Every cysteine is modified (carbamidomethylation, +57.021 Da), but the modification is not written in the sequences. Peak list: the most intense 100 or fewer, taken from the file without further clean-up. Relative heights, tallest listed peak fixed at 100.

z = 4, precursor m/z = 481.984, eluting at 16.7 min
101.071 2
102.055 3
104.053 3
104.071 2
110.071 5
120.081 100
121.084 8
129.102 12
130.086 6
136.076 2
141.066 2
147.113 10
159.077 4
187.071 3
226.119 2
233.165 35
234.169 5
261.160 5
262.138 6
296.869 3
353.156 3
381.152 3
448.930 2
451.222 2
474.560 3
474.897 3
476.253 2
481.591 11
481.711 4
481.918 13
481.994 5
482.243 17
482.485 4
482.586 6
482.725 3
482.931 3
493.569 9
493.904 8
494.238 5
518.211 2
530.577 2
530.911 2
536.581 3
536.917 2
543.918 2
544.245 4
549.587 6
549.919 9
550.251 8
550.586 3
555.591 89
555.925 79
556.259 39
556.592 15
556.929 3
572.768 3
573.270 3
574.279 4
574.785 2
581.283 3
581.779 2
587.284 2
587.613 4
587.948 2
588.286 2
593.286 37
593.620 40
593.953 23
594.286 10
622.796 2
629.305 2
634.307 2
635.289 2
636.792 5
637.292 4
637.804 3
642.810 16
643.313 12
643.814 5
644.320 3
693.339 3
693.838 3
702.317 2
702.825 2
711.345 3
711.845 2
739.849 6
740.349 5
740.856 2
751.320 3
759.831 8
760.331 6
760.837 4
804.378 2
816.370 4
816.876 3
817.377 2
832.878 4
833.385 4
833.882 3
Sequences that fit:
* FLGEGHHRVQENQMDK: 0.99
Elemental formula: C81H125N27O26S; Bond coverage: 10 of 15; Protein's organism: Homo sapiens; Neutral mass: 1923.907 Da
Assignments: [(101.071, "imm(Q)"), (102.055, "imm(E)"), (104.053, "imm(M)"), (110.071, "imm(H)"), (120.081, "imm(F)"), (121.084, "imm(F) M+1"), (129.102, "y1-H2O"), (130.086, "y1-NH3"), (147.113, "y1"), (159.077, "int(GE-CO)"), (187.071, "int(GE)"), (233.165, "a2"), (234.169, "a2 M+1"), (261.160, "b2"), (262.138, "y2"), (381.152, "int(GEGH)"), (474.560, "y11^3"), (474.897, "y11^3 M+1"), (493.569, "y12^3"), (493.904, "y12^3 M+1"), (494.238, "y12^3 M+2"), (536.581, "y13^3"), (536.917, "y13^3 M+1"), (555.591, "y14^3"), (555.925, "y14^3 M+1"), (556.259, "y14^3 M+2"), (556.592, "y14^3 M+3"), (574.279, "y9^2"), (574.785, "y9^2 M+1"), (593.286, "y15^3"), (593.620, "y15^3 M+1"), (593.953, "y15^3 M+2"), (594.286, "y15^3 M+3"), (634.307, "y10-NH3^2"), (635.289, "y5"), (642.810, "y10^2"), (643.313, "y10^2 M+1"), (643.814, "y10^2 M+2"), (644.320, "y10^2 M+3"), (702.825, "y11-NH3^2"), (711.345, "y11^2"), (711.845, "y11^2 M+1"), (739.849, "y12^2"), (740.349, "y12^2 M+1"), (740.856, "y12^2 M+2"), (804.378, "y13^2"), (832.878, "y14^2"), (833.385, "y14^2 M+1"), (833.882, "y14^2 M+2")]

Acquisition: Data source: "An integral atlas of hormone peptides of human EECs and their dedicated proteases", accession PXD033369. Biological source: Homo sapiens. Lysates: urea lysis, methanol/chloroform peptide extraction; supernatants acidified. Reduction/alkylation, Oasis HLB SPE. Nano-LC C18 (Poroshell 50 cm), 95 min gradient, Orbitrap Exploris 480 DDA, stepped HCD. Data were acquired on peptides that had not been treated with a protease. Data acquired on Orbitrap Exploris 480.